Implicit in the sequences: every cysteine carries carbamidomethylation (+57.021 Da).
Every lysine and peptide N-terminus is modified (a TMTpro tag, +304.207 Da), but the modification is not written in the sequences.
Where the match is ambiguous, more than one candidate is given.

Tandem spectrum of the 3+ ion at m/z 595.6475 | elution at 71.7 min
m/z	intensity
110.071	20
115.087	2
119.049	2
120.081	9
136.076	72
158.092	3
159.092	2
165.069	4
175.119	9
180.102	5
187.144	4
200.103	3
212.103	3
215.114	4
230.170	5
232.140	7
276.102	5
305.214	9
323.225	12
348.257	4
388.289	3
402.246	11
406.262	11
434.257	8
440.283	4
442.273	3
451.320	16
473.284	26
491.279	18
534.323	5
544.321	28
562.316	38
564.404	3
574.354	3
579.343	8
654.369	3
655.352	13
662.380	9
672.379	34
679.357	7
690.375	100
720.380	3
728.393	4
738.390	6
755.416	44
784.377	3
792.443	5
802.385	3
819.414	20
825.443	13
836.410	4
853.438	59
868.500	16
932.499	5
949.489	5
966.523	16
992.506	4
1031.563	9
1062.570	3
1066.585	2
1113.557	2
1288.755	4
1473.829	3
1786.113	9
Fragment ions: {"175.119": "y1", "232.140": "y2", "402.246": "y4", "473.284": "y5", "544.321": "y6", "672.379": "y7", "819.414": "y8", "932.499": "y9", "434.257": "b1", "491.279": "b2", "562.316": "b3", "690.375": "b4", "853.438": "b5", "966.523": "b6", "1113.557": "b7", "158.092": "y1-NH3", "215.114": "y2-NH3", "655.352": "y7-NH3", "755.416": "y8-CH4SO", "802.385": "y8-NH3", "868.500": "y9-CH4SO", "1031.563": "y10-CH4SO", "836.410": "b5-NH3", "949.489": "b6-NH3", "406.262": "a1", "534.323": "a3", "662.380": "a4", "825.443": "a5", "200.103": "int(AQ)", "276.102": "int(M(ox)Q)", "136.076": "immonium Y", "305.214": "cleaved tag"}
Call: EGAQYLM(ox)QAAGLGR
Chance of being right: 0.99
Formula: C70[13C]7H126N20[15N]2O24S; Precursor error: -0.3 ppm; Bonds covered: 12 of 13; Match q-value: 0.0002; Residues whose order the peaks leave open: G11-L12

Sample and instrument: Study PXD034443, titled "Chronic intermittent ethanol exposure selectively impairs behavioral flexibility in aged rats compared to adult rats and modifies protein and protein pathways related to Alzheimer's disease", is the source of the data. The biological source of the sample is Rattus norvegicus. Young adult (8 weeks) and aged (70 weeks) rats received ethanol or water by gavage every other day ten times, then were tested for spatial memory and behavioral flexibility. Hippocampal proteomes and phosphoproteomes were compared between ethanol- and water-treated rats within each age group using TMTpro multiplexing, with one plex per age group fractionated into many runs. Conditions of this sample: material: hippocampus; time: young adult (8 weeks old at start); tmt mix: ethanol gavage and water gavage rats; fraction: 2. Enzymatic digestion was performed using trypsin. Run on Q Exactive HF.